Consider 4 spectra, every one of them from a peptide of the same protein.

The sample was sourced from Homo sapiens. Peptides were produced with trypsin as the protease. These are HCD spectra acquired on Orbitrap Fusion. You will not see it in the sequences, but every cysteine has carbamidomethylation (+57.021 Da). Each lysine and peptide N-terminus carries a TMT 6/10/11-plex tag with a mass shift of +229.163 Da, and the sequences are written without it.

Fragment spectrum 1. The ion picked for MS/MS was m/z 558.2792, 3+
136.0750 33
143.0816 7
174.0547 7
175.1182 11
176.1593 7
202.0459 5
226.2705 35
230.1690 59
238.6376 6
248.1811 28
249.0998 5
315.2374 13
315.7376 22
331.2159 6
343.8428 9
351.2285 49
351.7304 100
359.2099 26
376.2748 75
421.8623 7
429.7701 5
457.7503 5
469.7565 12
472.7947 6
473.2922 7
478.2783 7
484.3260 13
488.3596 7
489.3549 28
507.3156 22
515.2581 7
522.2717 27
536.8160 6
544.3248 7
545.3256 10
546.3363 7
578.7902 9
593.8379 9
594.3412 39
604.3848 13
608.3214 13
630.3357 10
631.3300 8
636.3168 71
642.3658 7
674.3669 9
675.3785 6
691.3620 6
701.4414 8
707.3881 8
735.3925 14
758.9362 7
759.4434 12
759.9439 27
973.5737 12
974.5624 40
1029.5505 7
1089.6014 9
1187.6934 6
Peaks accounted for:
y1+ +K	376.2748
y2+ +M	507.3156
y3+ +S	594.3412
b1+ +E	359.2099
b2+ +Y	522.2717
b3+ +N	636.3168
b4+ +V	735.3925
y4-H2O+	691.3620
a1+	331.2159
a3+	608.3214
a4+	707.3881
Imm-Y	136.0750
cleaved tag	230.1690
Putative peptide: EYNVNDDSMK - confident

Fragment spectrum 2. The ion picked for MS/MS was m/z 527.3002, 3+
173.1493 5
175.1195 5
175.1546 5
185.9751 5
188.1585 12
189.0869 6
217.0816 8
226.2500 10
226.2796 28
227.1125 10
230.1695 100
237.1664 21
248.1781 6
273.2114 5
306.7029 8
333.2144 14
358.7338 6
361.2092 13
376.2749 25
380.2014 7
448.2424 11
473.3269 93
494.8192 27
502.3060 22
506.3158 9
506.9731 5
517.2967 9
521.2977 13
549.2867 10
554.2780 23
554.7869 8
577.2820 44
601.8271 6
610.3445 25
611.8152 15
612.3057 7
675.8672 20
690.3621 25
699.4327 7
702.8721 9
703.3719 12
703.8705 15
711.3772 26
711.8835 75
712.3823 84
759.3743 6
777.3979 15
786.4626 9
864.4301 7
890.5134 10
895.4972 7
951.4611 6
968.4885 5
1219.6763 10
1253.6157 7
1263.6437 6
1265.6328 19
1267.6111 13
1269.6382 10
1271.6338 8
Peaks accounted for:
y1+ +K	376.2749
y2+ +P	473.3269
y2++	237.1664
y4++ +SR	358.7338
y6+ +SS	890.5134
y7++ +L	502.3060
y9+ +SE	1219.6763
y9++	610.3445
b1+ +M	361.2092
b2+ +S	448.2424
b3+ +E	577.2820
b4+ +L	690.3621
b5+ +S	777.3979
b6+ +S	864.4301
b7+ +S	951.4611
b8++ +R	554.2780
y3-NH3++	306.7029
y4-NH3+	699.4327
y5-NH3+	786.4626
y9-NH3++	601.8271
a1+	333.2144
a3+	549.2867
prec-H2O+++	521.2977
int(SE-CO)	189.0869
int(SE)	217.0816
cleaved tag	230.1695
Putative peptide: MSELSSSRPK - confident

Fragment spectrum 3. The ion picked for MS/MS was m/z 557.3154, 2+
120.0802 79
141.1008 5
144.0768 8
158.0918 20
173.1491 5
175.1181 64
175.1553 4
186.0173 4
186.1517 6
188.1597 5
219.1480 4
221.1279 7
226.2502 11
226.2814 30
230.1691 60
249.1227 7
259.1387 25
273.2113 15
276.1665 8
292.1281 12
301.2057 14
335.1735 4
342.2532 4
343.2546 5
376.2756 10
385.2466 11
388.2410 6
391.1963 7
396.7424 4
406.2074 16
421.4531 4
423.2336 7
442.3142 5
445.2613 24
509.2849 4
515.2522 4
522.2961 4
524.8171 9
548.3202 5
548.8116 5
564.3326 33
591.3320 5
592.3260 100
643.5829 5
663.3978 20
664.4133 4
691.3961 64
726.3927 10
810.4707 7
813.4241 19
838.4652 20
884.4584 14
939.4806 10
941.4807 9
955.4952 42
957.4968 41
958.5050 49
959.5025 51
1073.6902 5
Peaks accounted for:
y1+ +R	175.1181
y2+ +T	276.1665
y3+ +F	423.2336
y4+ +V	522.2961
y6+ +GF	726.3927
y7+ +S	813.4241
b1+ +A	301.2057
b2+ +S	388.2410
b3+ +G	445.2613
b4+ +F	592.3260
b5+ +V	691.3961
b6+ +F	838.4652
y1-NH3+	158.0918
y2-NH3+	259.1387
y3-NH3+	406.2074
a1+	273.2113
a4+	564.3326
a5+	663.3978
a6+	810.4707
int(FT-CO)	221.1279
int(FT)	249.1227
int(SGF)	292.1281
int(SGFV)	391.1963
Imm-F	120.0802
cleaved tag	230.1691
Putative peptide: ASGFVFTR - confident

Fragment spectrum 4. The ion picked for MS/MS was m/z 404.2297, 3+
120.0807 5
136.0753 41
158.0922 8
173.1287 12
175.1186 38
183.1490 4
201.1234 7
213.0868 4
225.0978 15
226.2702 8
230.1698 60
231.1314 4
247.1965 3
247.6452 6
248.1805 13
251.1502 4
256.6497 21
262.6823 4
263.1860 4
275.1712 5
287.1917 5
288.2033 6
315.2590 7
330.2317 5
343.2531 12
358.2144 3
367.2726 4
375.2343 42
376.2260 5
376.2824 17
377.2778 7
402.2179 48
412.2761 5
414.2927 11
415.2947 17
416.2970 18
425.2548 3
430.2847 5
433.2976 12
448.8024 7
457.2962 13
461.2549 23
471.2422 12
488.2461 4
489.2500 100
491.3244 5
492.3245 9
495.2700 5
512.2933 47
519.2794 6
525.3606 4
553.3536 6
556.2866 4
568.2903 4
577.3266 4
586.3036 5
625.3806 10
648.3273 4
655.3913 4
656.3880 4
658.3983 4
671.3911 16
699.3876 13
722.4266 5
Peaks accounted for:
y1+ +R	175.1186
y2+ +I	288.2033
y3+ +S	375.2343
y4+ +H	512.2933
y4++	256.6497
y5+ +L	625.3806
y6+ +P	722.4266
b1+ +G	287.1917
b2+ +D	402.2179
b3+ +S	489.2500
b4+ +P	586.3036
b5+ +L	699.3876
y1-NH3+	158.0922
y4-NH3+	495.2700
y4-H2O++	247.6452
b3-H2O+	471.2422
b4-H2O+	568.2903
a3+	461.2549
a5+	671.3911
int(SI-CO)	173.1287
int(SI)	201.1234
int(HS)	225.0978
int(LH)	251.1502
cleaved tag	230.1698
Putative peptide: GDSPLHSIR - confident

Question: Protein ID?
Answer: Helicase-like transcription factor (HLTF, Q14527).

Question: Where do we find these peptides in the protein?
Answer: EYNVNDDSMK (331-340), MSELSSSRPK (377-386), GDSPLHSIR (542-550), ASGFVFTR (873-880).

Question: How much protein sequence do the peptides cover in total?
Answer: 4% of the sequence (37 out of 1009 residues).